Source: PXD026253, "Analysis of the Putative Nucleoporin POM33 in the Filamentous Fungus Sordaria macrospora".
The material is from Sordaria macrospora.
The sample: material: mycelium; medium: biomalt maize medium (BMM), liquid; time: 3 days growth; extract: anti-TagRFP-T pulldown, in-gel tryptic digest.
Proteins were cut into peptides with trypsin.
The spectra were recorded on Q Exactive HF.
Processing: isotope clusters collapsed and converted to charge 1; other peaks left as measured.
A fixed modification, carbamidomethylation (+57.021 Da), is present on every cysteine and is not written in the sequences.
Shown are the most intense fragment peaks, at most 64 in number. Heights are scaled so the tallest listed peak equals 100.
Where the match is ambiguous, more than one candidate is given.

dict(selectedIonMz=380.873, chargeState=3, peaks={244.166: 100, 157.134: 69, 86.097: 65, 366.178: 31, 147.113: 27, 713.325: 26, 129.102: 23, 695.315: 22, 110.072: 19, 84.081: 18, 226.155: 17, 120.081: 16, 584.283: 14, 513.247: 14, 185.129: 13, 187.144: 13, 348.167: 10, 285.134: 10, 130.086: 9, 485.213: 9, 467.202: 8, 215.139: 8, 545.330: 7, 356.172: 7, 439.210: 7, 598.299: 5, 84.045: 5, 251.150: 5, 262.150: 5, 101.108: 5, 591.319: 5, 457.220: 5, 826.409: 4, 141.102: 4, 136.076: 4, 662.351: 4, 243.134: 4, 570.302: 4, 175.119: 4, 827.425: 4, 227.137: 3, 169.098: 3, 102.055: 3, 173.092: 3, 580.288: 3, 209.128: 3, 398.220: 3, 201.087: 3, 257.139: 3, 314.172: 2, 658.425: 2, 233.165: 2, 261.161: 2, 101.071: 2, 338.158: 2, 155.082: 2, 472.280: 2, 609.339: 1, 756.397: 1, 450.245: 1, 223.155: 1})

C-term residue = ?
Lysine, symbol K.

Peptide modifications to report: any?
Modifications to report: none.

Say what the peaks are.
y1 +K	147.113
y2 +P	244.166
y4 +LD	472.280
y5 +H	609.339
y6 +F	756.397
y7 +A	827.425
b2 +AL	185.129
b3 +E	314.172
y1-H2O	129.102
y1-NH3	130.086
y2-H2O	226.155
y2-NH3	227.137
y5-H2O	591.319
a2	157.134
int EA-CO	173.092
int EA	201.087
int LE-CO	215.139
int HL-CO	223.155
int LE	243.134
int HL	251.150
int FH-CO	257.139
int FH	285.134
int AFH	356.172
int HLD	366.178
int FHL	398.220
int EAFH	485.213
int FHLD	513.247
Imm-E-H2O	84.045
Imm-K-NH3	84.081
Imm-L/I	86.097
Imm-K	101.108
Imm-E	102.055
Imm-H	110.072
Imm-F	120.081

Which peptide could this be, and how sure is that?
{"ALEAFHLDPK": "99%"}

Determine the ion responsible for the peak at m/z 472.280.
The signal at m/z 472.280 is annotated y4: the last 4 residues (LDPK), charge 1+.

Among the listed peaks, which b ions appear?
b2 and b3.

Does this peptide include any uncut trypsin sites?
No missed cleavages.

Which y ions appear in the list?
y1, y2, y4, y5, y6 and y7.